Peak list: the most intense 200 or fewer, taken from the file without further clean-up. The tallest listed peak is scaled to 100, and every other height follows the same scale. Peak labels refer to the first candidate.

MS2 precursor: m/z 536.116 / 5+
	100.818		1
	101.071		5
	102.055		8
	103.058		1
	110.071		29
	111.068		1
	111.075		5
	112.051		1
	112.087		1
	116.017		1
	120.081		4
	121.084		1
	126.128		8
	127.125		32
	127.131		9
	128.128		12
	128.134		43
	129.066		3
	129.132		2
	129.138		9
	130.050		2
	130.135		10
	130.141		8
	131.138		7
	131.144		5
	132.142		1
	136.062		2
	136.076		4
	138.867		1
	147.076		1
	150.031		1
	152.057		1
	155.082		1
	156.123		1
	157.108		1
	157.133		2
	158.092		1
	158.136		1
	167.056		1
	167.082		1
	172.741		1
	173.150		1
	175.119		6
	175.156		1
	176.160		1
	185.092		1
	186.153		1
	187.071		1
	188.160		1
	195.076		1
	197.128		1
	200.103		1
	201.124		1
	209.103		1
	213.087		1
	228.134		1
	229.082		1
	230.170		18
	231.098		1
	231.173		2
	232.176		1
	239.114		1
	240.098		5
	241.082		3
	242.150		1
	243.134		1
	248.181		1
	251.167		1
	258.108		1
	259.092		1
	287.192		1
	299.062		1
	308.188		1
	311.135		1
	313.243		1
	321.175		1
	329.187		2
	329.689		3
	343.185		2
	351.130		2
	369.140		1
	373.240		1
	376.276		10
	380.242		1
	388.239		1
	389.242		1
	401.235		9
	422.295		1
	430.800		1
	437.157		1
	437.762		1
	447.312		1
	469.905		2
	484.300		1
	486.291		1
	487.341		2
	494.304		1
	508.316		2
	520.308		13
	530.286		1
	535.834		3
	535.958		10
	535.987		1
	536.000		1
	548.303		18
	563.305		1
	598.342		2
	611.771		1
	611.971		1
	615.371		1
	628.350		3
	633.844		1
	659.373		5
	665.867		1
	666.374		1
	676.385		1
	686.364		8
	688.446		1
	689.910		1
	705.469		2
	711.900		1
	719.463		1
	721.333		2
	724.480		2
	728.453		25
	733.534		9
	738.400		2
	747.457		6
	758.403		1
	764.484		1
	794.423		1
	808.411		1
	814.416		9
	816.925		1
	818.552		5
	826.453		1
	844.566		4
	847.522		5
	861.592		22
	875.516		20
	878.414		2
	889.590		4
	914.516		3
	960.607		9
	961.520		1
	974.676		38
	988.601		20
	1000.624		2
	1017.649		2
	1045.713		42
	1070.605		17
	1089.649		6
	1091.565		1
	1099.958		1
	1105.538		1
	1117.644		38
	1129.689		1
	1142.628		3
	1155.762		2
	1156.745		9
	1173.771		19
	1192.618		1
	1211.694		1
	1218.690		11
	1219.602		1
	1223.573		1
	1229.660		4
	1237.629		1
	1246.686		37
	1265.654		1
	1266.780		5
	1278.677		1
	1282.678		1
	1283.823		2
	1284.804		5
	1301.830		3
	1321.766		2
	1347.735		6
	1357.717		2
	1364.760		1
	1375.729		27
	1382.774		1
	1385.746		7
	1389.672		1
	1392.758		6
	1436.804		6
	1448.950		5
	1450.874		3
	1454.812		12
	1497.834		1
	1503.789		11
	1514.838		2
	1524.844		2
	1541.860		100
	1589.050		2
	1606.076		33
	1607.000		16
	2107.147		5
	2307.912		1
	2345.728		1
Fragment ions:
128.134: reporter
1045.713: y5
1117.644: b5
974.676: y4
1246.686: b6
127.125: reporter
1375.729: b7
728.453: internal-K[+229.1629]QLE
861.592: y3
988.601: b4
875.516: b3
1173.771: y6
230.170: intact tag
128.128: reporter
1218.690: a6
1503.789: b8
376.276: y1
130.135: reporter
127.131: reporter
129.138: reporter
1156.745: y6-17
960.607: a4
733.534: y2
130.141: reporter
126.128: reporter
102.055: Imm-E
131.138: reporter
1347.735: a7
1089.649: a5
747.457: b2
101.071: Imm-Q
847.522: a3
131.144: reporter
240.098: internal-EQ-18
1284.804: y7-17
1229.660: b6-17
844.566: y3-17
1142.628: b13-17(2+)
241.082: internal-EE-18
1301.830: y7
129.132: reporter
231.173: intact tag isotope
1357.717: b7-18
259.092: internal-EE
719.463: a2
486.291: b4-17(2+)
258.108: internal-EQ
132.142: reporter isotope
200.103: internal-QA
231.098: internal-EE-28
243.134: internal-LE
242.150: internal-QL
232.176: intact tag 2nd isotope
103.058: Imm-E isotope
Candidate: [+229.1629]-C[+57.0215]K[+229.1629]QLEEEQQALQK[+229.1629]K[+229.1629]
Confidence in the match: confident
Mods: a TMT 6/10/11-plex tag on the N-terminus, carbamidomethylation on C1, a TMT 6/10/11-plex tag on K2, a TMT 6/10/11-plex tag on K13 and a TMT 6/10/11-plex tag on K14; Intensity explained: 55%; Bonds covered: 12 of 13; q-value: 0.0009; Organism: Homo sapiens; Measured neutral mass: 2675.544 Da; Order not shown by the fragments: C1-K2

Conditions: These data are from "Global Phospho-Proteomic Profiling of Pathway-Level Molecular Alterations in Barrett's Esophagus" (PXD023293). Taxonomy: Homo sapiens. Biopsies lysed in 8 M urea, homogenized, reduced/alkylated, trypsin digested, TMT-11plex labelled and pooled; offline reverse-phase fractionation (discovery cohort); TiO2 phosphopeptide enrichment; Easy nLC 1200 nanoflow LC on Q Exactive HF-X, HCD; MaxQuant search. Sample conditions: material: esophageal biopsy; multiplexed: Barrett's esophagus, paired adjacent normal and non-Barrett's control biopsies. Enzymatic digestion was performed using trypsin. Spectra from Q Exactive HF-X. Fragment m/z values are singly charged equivalents where a charge could be assigned, and as recorded otherwise.